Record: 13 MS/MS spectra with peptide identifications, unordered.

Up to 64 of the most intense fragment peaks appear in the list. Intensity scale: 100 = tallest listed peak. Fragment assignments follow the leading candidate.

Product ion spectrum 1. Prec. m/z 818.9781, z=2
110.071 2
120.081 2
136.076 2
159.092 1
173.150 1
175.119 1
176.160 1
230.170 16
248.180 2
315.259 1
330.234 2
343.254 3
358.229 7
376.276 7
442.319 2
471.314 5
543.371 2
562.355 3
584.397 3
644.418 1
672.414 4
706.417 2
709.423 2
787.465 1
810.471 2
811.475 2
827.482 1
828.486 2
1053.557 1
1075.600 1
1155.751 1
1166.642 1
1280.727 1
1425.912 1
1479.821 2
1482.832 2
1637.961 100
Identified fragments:
* 376.276 = y1+ +K(tmt)
* 562.355 = y2+ +W
* 709.423 = y3+ +F
* 810.471 = y4+ +T
* 1053.557 = y6+ +QD
* 1166.642 = y7+ +L
* 358.229 = b1+ +(tmt)-Q
* 471.314 = b2+ +L
* 584.397 = b3+ +L
* 827.482 = b5+ +QD
* 1075.600 = b7+ +TF
* 330.234 = a1+
* 120.081 = immonium F
* 159.092 = immonium W
* 230.170 = whole tag
* 828.486 = b5+ iso1
Sequences that fit:
#1 (tmt)-QLLQDTFWK(tmt) (very strong)
Modifications: a TMT 6/10/11-plex tag on the N-terminus and a TMT 6/10/11-plex tag on K9; Chemical formula: C72[13C]8H123N15[15N]2O19; Share of listed intensity explained: 29%; Cleavages seen: 7 of 8; Source protein: Calpain-14 (CAPN14, A8MX76); Precursor neutral mass: 1635.942 Da

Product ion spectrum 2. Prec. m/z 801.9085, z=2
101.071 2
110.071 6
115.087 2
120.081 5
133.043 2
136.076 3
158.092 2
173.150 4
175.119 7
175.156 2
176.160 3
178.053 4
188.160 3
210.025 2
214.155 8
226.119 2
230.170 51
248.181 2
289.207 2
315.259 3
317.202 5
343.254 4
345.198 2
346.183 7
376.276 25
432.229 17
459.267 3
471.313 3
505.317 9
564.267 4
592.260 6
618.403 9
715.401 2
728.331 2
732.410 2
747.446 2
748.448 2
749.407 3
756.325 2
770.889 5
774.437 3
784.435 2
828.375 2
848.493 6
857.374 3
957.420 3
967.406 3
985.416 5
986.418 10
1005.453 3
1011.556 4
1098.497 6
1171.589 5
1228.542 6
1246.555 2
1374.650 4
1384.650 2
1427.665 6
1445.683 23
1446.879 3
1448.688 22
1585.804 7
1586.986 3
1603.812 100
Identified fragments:
* 376.276 = y1+ +K(tmt)
* 505.317 = y2+ +E
* 618.403 = y3+ +L
* 747.446 = y4+ +E
* 848.493 = y5+ +T
* 1011.556 = y6+ +Y
* 1171.589 = y7+ +C(cam)
* 317.202 = b1+ +(tmt)-S
* 432.229 = b2+ +D
* 592.260 = b3+ +C(cam)
* 985.416 = b6+ +YTE
* 1098.497 = b7+ +L
* 967.406 = b6-H2O+
* 289.207 = a1+
* 564.267 = a3+
* 957.420 = a6+
* 133.043 = immonium C(cam)
* 136.076 = immonium Y
* 230.170 = whole tag
Sequences that fit:
#1 (tmt)-SDC(cam)YTELEK(tmt) (very strong)
Modifications: a TMT 6/10/11-plex tag on the N-terminus, carbamidomethylation on C3 and a TMT 6/10/11-plex tag on K9; Chemical formula: C63[13C]8H113N13[15N]2O24S; Share of listed intensity explained: 36%; Cleavages seen: 8 of 8; Source protein: Protein S100-A16 (S100A16, Q96FQ6); Precursor neutral mass: 1601.802 Da

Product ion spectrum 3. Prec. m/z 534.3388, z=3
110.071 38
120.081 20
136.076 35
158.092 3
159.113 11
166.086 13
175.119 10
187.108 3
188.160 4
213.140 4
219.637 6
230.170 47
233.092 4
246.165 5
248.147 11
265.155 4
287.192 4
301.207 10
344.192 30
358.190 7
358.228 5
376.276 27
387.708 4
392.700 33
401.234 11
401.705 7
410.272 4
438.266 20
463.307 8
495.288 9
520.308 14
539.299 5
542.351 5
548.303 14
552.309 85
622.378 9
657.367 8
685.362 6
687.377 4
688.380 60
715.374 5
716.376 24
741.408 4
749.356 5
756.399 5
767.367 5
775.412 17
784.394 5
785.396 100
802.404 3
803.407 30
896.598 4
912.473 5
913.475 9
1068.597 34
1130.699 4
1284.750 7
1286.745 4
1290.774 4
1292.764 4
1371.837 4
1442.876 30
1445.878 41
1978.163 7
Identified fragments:
* 376.276 = y1+ +K(tmt)
* 896.598 = y3+ +YK(tmt)
* 1130.699 = y5+ +AY
* 287.192 = b1+ +(tmt)-G
* 358.228 = b2+ +A
* 542.351 = b4+ +LA
* 136.076 = immonium Y
* 230.170 = whole tag
Sequences that fit:
#1 (tmt)-GALAYYK(tmt)K(tmt) (strong)
Modifications: a TMT 6/10/11-plex tag on the N-terminus, a TMT 6/10/11-plex tag on K7 and a TMT 6/10/11-plex tag on K8; Chemical formula: C68[13C]12H128N13[15N]3O17; Share of listed intensity explained: 13%; Cleavages seen: 6 of 7; Source protein: RNA polymerase-associated protein CTR9 homolog (CTR9, Q6PD62); Precursor neutral mass: 1599.995 Da

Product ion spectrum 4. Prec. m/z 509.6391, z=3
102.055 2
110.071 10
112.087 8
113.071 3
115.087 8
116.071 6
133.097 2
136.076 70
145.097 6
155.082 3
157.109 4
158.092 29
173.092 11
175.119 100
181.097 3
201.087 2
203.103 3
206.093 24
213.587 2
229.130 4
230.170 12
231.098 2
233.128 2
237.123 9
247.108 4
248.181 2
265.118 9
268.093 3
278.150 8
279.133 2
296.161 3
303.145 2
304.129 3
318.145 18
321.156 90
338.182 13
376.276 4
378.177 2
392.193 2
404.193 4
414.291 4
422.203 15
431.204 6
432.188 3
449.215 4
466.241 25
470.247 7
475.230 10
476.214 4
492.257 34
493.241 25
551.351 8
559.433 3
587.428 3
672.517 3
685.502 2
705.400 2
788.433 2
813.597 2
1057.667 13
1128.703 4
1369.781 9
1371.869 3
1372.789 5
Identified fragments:
* 175.119 = y1+ +R
* 470.247 = y4+ +AHS
* 587.428 = b1+ +(tmt)-K(tmt)
* 813.597 = b3+ +IL
* 1057.667 = b5+ +ED
* 1128.703 = b6+ +A
* 157.109 = y1-H2O+
* 158.092 = y1-NH3+
* 559.433 = a1+
* 672.517 = a2+
* 102.055 = immonium E
* 110.071 = immonium H
* 112.087 = immonium R-NH3
* 230.170 = whole tag
Sequences that fit:
#1 (tmt)-K(tmt)ILEDAHSR (strong)
Modifications: a TMT 6/10/11-plex tag on the N-terminus and a TMT 6/10/11-plex tag on K1; Chemical formula: C61[13C]8H117N17[15N]2O19; Share of listed intensity explained: 29%; Cleavages seen: 5 of 8; Source protein: Unconventional myosin-Vb (MYO5B, Q9ULV0); Precursor neutral mass: 1525.895 Da

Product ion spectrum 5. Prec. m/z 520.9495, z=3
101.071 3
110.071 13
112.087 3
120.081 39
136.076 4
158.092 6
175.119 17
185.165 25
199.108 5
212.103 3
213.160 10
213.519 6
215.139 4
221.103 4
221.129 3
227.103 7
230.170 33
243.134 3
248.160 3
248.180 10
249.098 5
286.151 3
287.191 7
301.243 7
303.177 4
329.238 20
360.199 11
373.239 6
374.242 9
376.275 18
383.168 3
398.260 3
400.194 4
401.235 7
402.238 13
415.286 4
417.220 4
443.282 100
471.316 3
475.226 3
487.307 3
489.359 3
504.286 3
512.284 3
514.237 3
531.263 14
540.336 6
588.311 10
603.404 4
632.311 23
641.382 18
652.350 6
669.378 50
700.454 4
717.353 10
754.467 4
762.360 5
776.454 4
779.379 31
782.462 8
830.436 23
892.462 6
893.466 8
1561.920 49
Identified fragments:
* 175.119 = y1+ +R
* 303.177 = y2+ +Q
* 417.220 = y3+ +N
* 531.263 = y4+ +N
* 632.311 = y5+ +T
* 779.379 = y6+ +F
* 892.462 = y7+ +I
* 329.238 = b1+ +(tmt)-V
* 443.282 = b2+ +N
* 540.336 = b3+ +P
* 669.378 = b4+ +E
* 782.462 = b5+ +I
* 158.092 = y1-NH3+
* 286.151 = y2-NH3+
* 400.194 = y3-NH3+
* 514.237 = y4-NH3+
* 762.360 = y6-NH3+
* 652.350 = b4-NH3+
* 301.243 = a1+
* 415.286 = a2+
* 641.382 = a4+
* 754.467 = a5+
* 199.108 = int(PE-CO)
* 212.103 = int(NP)
* 215.139 = int(EI-CO)
* 227.103 = int(PE)
* 243.134 = int(EI)
* 101.071 = immonium Q
* 112.087 = immonium R-NH3
* 120.081 = immonium F
* 230.170 = whole tag
Sequences that fit:
#1 (tmt)-VNPEIFTNNQR (very strong)
Modifications: a TMT 6/10/11-plex tag on the N-terminus; Chemical formula: C65[13C]4H110N19[15N]O21; Share of listed intensity explained: 60%; Cleavages seen: 10 of 10; Source protein: Sciellin (SCEL, O95171); Precursor neutral mass: 1559.827 Da

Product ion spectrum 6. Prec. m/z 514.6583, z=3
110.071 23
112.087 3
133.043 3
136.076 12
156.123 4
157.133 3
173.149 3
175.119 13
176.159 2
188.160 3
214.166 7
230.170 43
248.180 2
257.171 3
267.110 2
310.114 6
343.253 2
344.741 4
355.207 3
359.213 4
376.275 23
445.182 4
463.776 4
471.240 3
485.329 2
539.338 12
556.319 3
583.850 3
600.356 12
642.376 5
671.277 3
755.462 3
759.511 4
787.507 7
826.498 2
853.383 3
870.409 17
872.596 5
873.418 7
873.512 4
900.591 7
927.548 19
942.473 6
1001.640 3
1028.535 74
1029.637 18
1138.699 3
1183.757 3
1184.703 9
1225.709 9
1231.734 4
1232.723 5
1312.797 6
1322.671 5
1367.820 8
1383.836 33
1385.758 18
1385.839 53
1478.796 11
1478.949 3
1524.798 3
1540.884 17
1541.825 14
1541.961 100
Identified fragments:
* 376.275 = y1+ +K(tmt)
* 257.171 = y2++ +H
* 642.376 = y3+ +E
* 755.462 = y4+ +L
* 826.498 = y5+ +A
* 1183.757 = y6+ +K(tmt)
* 359.213 = b1+ +(tmt)-E
* 787.507 = b3+ +K(tmt)A
* 900.591 = b4+ +L
* 1029.637 = b5+ +E
* 583.850 = b6++ +H
* 759.511 = a3+
* 872.596 = a4+
* 1001.640 = a5+
* 1541.961 = precursor+
* 110.071 = immonium H
* 230.170 = whole tag
Sequences that fit:
#1 (tmt)-EK(tmt)ALEHK(tmt) (strong)
Modifications: a TMT 6/10/11-plex tag on the N-terminus, a TMT 6/10/11-plex tag on K2 and a TMT 6/10/11-plex tag on K7; Chemical formula: C61[13C]12H123N14[15N]3O18; Share of listed intensity explained: 36%; Cleavages seen: 6 of 6; Source protein: Eukaryotic translation initiation factor 3 subunit A (EIF3A, Q14152); Precursor neutral mass: 1540.953 Da

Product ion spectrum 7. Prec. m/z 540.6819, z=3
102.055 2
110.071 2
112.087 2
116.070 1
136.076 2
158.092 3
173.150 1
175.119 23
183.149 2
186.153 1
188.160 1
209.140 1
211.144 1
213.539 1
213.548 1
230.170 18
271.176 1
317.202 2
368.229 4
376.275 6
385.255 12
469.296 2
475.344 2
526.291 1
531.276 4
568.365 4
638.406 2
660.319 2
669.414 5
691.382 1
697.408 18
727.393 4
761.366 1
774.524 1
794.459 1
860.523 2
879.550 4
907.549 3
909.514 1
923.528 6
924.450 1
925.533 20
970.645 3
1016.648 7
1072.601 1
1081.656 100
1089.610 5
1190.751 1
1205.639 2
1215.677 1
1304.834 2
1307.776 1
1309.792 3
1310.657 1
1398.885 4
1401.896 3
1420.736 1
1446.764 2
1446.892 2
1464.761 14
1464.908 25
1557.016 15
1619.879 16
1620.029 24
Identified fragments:
* 376.275 = y1+ +K(tmt)
* 1190.751 = y7+
* 317.202 = b1+ +(tmt)-S
* 691.382 = b5+
* 1620.029 = precursor+
* 230.170 = whole tag
Sequences that fit:
#1 (tmt)-SLSSSPVK(tmt)K(tmt) (strong)
Modifications: a TMT 6/10/11-plex tag on the N-terminus, a TMT 6/10/11-plex tag on K8 and a TMT 6/10/11-plex tag on K9; Chemical formula: C64[13C]12H133N14[15N]3O20; Share of listed intensity explained: 13%; Cleavages seen: 4 of 8; Source protein: Cdc42 effector protein 4 (CDC42EP4, Q9H3Q1); Precursor neutral mass: 1619.024 Da

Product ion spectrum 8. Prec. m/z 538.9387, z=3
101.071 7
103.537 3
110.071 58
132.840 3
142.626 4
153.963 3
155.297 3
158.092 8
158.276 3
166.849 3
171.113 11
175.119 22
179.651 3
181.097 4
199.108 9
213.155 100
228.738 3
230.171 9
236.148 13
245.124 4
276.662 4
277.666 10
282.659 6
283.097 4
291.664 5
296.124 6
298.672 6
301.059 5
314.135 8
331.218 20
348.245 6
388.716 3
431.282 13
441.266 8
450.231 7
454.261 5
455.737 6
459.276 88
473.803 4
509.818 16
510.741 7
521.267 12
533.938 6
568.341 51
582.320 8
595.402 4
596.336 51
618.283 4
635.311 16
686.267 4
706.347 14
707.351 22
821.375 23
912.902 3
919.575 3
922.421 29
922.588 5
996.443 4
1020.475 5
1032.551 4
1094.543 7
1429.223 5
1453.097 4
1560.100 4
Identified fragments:
* 175.119 = y1+ +R
* 450.231 = y4+ +TSS
* 521.267 = y5+ +A
* 635.311 = y6+ +N
* 706.347 = y7+ +A
* 821.375 = y8+ +D
* 922.421 = y9+ +T
* 331.218 = b1+ +(tmt)-T
* 459.276 = b2+ +Q
* 596.336 = b3+ +H
* 298.672 = b3++
* 1094.543 = b8+
* 158.092 = y1-NH3+
* 245.124 = y2-NH3+
* 618.283 = y6-NH3+
* 441.266 = b2-H2O+
* 388.716 = b5-H2O++
* 431.282 = a2+
* 568.341 = a3+
* 171.113 = int(PT-CO)
* 181.097 = int(PT-H2O)
* 199.108 = int(PT)
* 296.124 = int(PTD-H2O)
* 314.135 = int(PTD)
* 101.071 = immonium Q
* 110.071 = immonium H
* 230.171 = whole tag
Sequences that fit:
#1 (tmt)-TQHPTDANATSSR (very strong)
Modifications: a TMT 6/10/11-plex tag on the N-terminus; Chemical formula: C62[13C]4H108N21[15N]O25; Share of listed intensity explained: 62%; Cleavages seen: 10 of 12; Source protein: Kinesin-like protein KIF18B (KIF18B, Q86Y91); Precursor neutral mass: 1613.794 Da

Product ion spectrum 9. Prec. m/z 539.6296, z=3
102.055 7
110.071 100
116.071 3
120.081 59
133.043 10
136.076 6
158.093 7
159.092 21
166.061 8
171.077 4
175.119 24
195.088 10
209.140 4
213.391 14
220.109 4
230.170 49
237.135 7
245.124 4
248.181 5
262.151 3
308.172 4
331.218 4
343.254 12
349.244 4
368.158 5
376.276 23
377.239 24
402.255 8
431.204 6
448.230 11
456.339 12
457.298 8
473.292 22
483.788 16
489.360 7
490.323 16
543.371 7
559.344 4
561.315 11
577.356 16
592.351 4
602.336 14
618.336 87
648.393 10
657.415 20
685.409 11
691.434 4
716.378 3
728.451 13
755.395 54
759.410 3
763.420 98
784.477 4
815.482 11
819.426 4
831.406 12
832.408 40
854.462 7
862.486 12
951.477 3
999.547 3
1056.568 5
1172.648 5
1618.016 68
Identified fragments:
* 175.119 = y1+ +R
* 262.151 = y2+ +S
* 448.230 = y3+ +W
* 561.315 = y4+ +I
* 618.336 = y5+ +G
* 755.395 = y6+ +H
* 854.462 = y7+ +V
* 377.239 = b1+ +(tmt)-F
* 490.323 = b2+ +I
* 577.356 = b3+ +S
* 648.393 = b4+ +A
* 763.420 = b5+ +D
* 862.486 = b6+ +V
* 999.547 = b7+ +H
* 1056.568 = b8+ +G
* 158.093 = y1-NH3+
* 245.124 = y2-NH3+
* 431.204 = y3-NH3+
* 951.477 = y8-H2O+
* 559.344 = b3-H2O+
* 349.244 = a1+
* 195.088 = int(HG)
* 209.140 = int(VH-CO)
* 237.135 = int(VH)
* 308.172 = int(HGI)
* 110.071 = immonium H
* 120.081 = immonium F
* 159.092 = immonium W
* 230.170 = whole tag
Sequences that fit:
#1 (tmt)-FISADVHGIWSR (very strong)
Modifications: a TMT 6/10/11-plex tag on the N-terminus; Chemical formula: C72[13C]4H114N19[15N]O19; Share of listed intensity explained: 62%; Cleavages seen: 11 of 11; Source protein: Ubiquitin-like modifier-activating enzyme 6 (UBA6, A0AVT1); Precursor neutral mass: 1615.867 Da

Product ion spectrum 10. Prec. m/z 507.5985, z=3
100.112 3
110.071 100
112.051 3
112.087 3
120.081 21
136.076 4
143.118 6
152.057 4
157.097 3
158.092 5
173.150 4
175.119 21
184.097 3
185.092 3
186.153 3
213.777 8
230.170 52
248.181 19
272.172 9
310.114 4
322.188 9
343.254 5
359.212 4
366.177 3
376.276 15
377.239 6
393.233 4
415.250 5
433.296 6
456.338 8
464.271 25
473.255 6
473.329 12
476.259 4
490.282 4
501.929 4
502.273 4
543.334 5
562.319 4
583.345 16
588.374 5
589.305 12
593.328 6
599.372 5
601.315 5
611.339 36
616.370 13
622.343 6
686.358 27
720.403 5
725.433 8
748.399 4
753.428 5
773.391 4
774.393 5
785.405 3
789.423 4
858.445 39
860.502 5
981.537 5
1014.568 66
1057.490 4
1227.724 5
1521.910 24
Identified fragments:
* 175.119 = y1+ +R
* 502.273 = y4+ +AQQ
* 589.305 = y5+ +S
* 686.358 = y6+ +P
* 773.391 = y7+ +S
* 377.239 = b1+ +(tmt)-F
* 464.271 = b2+ +S
* 611.339 = b3+ +F
* 748.399 = b4+ +H
* 158.092 = y1-NH3+
* 593.328 = b3-H2O+
* 583.345 = a3+
* 720.403 = a4+
* 110.071 = immonium H
* 112.087 = immonium R-NH3
* 120.081 = immonium F
* 230.170 = whole tag
Sequences that fit:
#1 (tmt)-FSFHSPSAQQR (very strong)
Modifications: a TMT 6/10/11-plex tag on the N-terminus; Chemical formula: C65[13C]4H102N19[15N]O19; Share of listed intensity explained: 48%; Cleavages seen: 8 of 10; Source protein: Kinesin-like protein KIF13B (KIF13B, Q9NQT8); Precursor neutral mass: 1519.774 Da

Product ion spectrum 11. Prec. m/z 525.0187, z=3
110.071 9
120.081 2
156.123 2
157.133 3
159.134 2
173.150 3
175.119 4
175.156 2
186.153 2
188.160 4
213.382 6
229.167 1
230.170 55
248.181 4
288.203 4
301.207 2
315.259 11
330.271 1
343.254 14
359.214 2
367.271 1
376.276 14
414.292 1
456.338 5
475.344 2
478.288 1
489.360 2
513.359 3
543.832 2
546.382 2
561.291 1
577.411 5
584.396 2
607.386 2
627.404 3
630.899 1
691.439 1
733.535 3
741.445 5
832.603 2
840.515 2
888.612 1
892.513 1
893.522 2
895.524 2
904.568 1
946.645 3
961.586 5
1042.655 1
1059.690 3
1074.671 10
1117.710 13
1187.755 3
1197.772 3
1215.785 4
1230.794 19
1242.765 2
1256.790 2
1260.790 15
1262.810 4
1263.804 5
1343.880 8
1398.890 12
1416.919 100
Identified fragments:
* 376.276 = y1+ +K(tmt)
* 733.535 = y2+ +K(tmt)
* 367.271 = y2++
* 832.603 = y3+ +V
* 946.645 = y4+ +N
* 1117.710 = y6+ +GN
* 1230.794 = y7+ +I
* 343.254 = b1+ +(tmt)-I
* 456.338 = b2+ +I
* 513.359 = b3+ +G
* 627.404 = b4+ +N
* 741.445 = b5+ +N
* 840.515 = b6+ +V
* 1197.772 = b7+ +K(tmt)
* 607.386 = y7-NH3++
* 315.259 = a1+
* 230.170 = whole tag
Sequences that fit:
#1 (tmt)-IIGNNVK(tmt)K(tmt) (very strong)
Modifications: a TMT 6/10/11-plex tag on the N-terminus, a TMT 6/10/11-plex tag on K7 and a TMT 6/10/11-plex tag on K8; Chemical formula: C63[13C]12H132N15[15N]3O17; Share of listed intensity explained: 38%; Cleavages seen: 7 of 7; Source protein: Glycerol-3-phosphate dehydrogenase 1-like protein (GPD1L, Q8N335); Precursor neutral mass: 1572.034 Da

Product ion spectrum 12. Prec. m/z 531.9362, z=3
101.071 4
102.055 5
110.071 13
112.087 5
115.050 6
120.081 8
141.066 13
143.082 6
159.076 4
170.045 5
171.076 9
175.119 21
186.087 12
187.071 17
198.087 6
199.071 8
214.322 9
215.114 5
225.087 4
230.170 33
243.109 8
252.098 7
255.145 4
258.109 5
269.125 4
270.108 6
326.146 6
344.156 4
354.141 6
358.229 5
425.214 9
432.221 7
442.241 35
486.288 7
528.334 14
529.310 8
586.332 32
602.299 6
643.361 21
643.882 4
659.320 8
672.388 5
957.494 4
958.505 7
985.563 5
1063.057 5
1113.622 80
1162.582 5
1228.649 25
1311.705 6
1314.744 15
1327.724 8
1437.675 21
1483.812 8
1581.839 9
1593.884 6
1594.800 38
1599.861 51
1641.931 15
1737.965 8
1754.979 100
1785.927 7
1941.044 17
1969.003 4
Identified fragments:
* 175.119 = y1+ +R
* 432.221 = y3+ +QE
* 358.229 = b1+ +(tmt)-Q
* 486.288 = b2+ +Q
* 1162.582 = b8+
* 101.071 = immonium Q
* 102.055 = immonium E
* 112.087 = immonium R-NH3
* 120.081 = immonium F
* 230.170 = whole tag
Sequences that fit:
#1 (tmt)-QQFNSGRDQER (strong)
Modifications: a TMT 6/10/11-plex tag on the N-terminus; Chemical formula: C62[13C]4H105N22[15N]O23; Share of listed intensity explained: 12%; Cleavages seen: 4 of 10; Source protein: SR-related and CTD-associated factor 4 (SCAF4, O95104); Precursor neutral mass: 1592.787 Da

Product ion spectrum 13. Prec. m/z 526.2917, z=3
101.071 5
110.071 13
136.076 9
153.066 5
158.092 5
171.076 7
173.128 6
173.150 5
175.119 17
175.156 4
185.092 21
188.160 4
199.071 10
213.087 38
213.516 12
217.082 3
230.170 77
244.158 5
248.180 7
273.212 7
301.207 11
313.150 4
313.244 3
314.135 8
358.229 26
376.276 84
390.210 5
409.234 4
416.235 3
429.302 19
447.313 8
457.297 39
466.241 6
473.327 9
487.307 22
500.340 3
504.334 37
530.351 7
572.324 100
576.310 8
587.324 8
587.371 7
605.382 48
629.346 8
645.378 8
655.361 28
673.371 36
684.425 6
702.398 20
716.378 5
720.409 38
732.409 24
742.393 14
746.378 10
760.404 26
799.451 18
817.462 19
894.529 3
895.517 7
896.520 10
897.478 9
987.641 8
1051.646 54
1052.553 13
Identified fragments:
* 376.276 = y1+ +K(tmt)
* 504.334 = y2+ +Q
* 605.382 = y3+ +T
* 720.409 = y4+ +D
* 817.462 = y5+ +P
* 409.234 = y5++
* 301.207 = b1+ +(tmt)-A
* 358.229 = b2+ +G
* 457.297 = b3+ +V
* 572.324 = b4+ +D
* 673.371 = b5+ +T
* 760.404 = b6+ +S
* 487.307 = y2-NH3+
* 244.158 = y2-NH3++
* 587.371 = y3-H2O+
* 702.398 = y4-H2O+
* 799.451 = y5-H2O+
* 655.361 = b5-H2O+
* 742.393 = b6-H2O+
* 273.212 = a1+
* 429.302 = a3+
* 645.378 = a5+
* 732.409 = a6+
* 185.092 = int(SP)
* 199.071 = int(DT-H2O)
* 213.087 = int(PD)
* 217.082 = int(DT)
* 314.135 = int(PDT)
* 101.071 = immonium Q
* 230.170 = whole tag
Sequences that fit:
#1 (tmt)-AGVDTSPDTQK(tmt) (very strong)
Modifications: a TMT 6/10/11-plex tag on the N-terminus and a TMT 6/10/11-plex tag on K11; Chemical formula: C61[13C]8H115N15[15N]2O24; Share of listed intensity explained: 73%; Cleavages seen: 10 of 10; Source protein: Thioredoxin reductase 2, mitochondrial (TXNRD2, Q9NNW7); Precursor neutral mass: 1575.853 Da

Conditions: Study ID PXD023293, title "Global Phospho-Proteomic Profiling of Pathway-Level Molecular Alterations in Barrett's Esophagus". The sample under study is from Homo sapiens. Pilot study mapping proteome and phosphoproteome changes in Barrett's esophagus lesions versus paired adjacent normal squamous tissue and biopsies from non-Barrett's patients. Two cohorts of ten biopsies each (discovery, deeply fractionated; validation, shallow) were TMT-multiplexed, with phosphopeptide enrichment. Proteins were subjected to digestion with trypsin. Acquisition instrument: Q Exactive HF-X. Multiply charged fragments may be listed at their singly charged m/z, since the data were charge-deconvoluted.